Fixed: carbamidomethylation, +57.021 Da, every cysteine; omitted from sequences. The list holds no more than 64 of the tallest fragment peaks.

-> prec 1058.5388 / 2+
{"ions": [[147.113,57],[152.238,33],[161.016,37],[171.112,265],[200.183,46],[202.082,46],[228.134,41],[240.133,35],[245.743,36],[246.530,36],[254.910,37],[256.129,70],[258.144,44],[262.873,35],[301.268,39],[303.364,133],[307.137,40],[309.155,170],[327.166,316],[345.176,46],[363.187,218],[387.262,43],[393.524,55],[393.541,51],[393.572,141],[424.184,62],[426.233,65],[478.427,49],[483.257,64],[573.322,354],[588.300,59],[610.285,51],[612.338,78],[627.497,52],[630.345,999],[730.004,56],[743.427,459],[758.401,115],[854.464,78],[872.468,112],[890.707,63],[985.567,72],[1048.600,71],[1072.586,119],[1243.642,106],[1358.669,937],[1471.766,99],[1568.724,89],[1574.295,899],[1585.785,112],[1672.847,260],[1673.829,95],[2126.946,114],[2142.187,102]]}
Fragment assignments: 147.113 y1, 171.112 b2, 202.082 internal SN, 228.134 internal NL, 240.133 b3-H2O, 258.144 b3, 327.166 b4-H2O, 345.176 b4, 363.187 y3, 426.233 b5-H2O, 573.322 y5, 612.338 y6-H2O, 630.345 y6, 743.427 y7, 758.401 b8, 854.464 y8-H2O, 872.468 y8, 1072.586 y10, 1243.642 y12, 1358.669 y13, 1471.766 y14, 1585.785 y15, 1672.847 y16
Potential peptides:
  AVSSVSNLN(deam)GNSLEIGPLSEK, probability 0.98
Modifications: deamidation on N9
Mass error: -3.1 ppm
Intensity explained: 63%
Protein: Putative methionyl-tRNA synthetase (G4V705)
Measured neutral mass: 2115.063 Da
Residues whose order the peaks leave open: A1-V2, G10-N11, S12-L13, P17-L18, S19-E20

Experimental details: The origin of the sample is Schistosoma mansoni. Conditions of this sample: material: esophageal fragment of adult worm; time: adult, 45 days after mouse infection. The enzyme used for digestion was trypsin. The spectra were recorded on Q Exactive HF.